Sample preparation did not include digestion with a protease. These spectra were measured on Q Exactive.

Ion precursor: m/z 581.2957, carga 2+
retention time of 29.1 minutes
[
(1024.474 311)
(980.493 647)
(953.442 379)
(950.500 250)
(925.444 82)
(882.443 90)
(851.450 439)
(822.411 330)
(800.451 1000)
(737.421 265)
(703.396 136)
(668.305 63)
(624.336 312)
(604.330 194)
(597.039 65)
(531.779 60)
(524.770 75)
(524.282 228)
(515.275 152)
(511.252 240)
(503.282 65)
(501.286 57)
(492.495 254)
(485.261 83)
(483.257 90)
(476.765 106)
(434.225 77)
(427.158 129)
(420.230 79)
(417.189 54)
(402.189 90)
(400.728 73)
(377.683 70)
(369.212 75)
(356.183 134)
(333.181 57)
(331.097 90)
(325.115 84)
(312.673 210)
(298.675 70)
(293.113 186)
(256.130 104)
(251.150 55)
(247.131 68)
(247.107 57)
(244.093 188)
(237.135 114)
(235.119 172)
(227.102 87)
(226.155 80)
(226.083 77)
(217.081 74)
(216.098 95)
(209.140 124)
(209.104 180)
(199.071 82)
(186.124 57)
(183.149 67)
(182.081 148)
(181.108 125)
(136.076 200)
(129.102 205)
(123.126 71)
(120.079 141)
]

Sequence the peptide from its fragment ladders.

From precursor m/z 581.2957 and charge 2+, the neutral mass comes to 1160.577 Da.

b ions read from the N-terminal end; the starting point is a proton (1.007):
b2 237.135: +236.128 = a gap, perhaps H + V
b4 511.252: +274.117 = a gap consistent with H + H
b5 624.336: +113.084 = L/I
b6 737.421: +113.085 = L/I
b7 851.450: +114.029 = N
b8 980.493: +129.043 = E
From: last b ion; to: whole peptide (MH+ - H2O); difference: 163.08 = Y

That gives <gap 236.128><gap 274.117>LLNEY; these steps do not settle the rest. L stands for leucine or isoleucine, which have the same mass.

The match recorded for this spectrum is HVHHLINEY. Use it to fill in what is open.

236.128: HV, 236.127 by calculation
274.117: HH, 274.118 by calculation
Its calculated mass is 1160.573 Da, and the precursor gives 1160.577.

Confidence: secure, 99%
Peak annotations: 136.076 [imm. Y], 182.081 [y1+], 209.140 [a2+], 237.135 [b2+], 256.130 [b4++], 293.113 [y2-H2O+], 312.673 [b5++], 356.183 [b3-H2O+], 369.212 [b6++], 483.257 [a4+], 511.252 [b4+], 624.336 [b5+], 737.421 [b6+], 851.450 [b7+], 925.444 [y7+], 980.493 [b8+]